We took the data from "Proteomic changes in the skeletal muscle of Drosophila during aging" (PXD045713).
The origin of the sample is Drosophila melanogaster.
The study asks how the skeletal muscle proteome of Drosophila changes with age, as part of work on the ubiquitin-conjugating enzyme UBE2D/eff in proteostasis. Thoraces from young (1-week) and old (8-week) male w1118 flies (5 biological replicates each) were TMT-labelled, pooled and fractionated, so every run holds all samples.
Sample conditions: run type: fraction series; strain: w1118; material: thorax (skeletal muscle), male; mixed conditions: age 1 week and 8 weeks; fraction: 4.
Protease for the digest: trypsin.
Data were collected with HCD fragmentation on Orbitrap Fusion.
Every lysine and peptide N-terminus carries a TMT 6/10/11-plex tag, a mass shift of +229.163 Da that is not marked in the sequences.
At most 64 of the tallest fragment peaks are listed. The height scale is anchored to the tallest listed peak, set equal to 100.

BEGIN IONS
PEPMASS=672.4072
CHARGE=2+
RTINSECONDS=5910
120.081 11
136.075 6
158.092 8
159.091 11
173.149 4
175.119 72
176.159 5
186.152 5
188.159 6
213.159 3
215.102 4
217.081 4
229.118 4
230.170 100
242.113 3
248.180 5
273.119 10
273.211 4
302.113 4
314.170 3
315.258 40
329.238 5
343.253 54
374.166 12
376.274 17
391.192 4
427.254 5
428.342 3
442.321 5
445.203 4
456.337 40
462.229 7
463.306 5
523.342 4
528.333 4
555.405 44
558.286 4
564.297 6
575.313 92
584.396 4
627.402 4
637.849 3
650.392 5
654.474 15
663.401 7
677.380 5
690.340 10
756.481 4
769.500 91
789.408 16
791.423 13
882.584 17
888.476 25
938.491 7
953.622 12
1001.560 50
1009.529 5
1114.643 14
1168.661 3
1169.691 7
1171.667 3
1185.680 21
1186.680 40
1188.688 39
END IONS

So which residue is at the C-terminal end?
R, arginine.

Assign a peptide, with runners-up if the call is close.
ILVVDLATDR
Chance of being right: 99%

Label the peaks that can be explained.
175.12 [y1], 391.19 [y3], 462.23 [y4], 575.31 [y5], 690.34 [y6], 789.41 [y7], 888.48 [y8], 1001.56 [y9], 343.25 [b1], 456.34 [b2], 555.41 [b3], 654.47 [b4], 769.50 [b5], 882.58 [b6], 953.62 [b7], 1169.69 [b9], 158.09 [y1-NH3], 273.12 [y2-NH3], 374.17 [y3-NH3], 445.20 [y4-NH3], 558.29 [y5-NH3], 315.26 [a1], 428.34 [a2], 663.40 [precursor-H2O^2+], 213.16 [int. LV], 215.10 [int. VD], 217.08 [int. TD], 229.12 [int. DL], 314.17 [int. VVD], 427.25 [int. LVVD], 230.17 [cleaved tag]

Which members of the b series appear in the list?
b1, b2, b3, b4, b5, b6, b7 and b9.

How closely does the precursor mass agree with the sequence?
Error -1.8 ppm vs. calculated m/z 672.4084.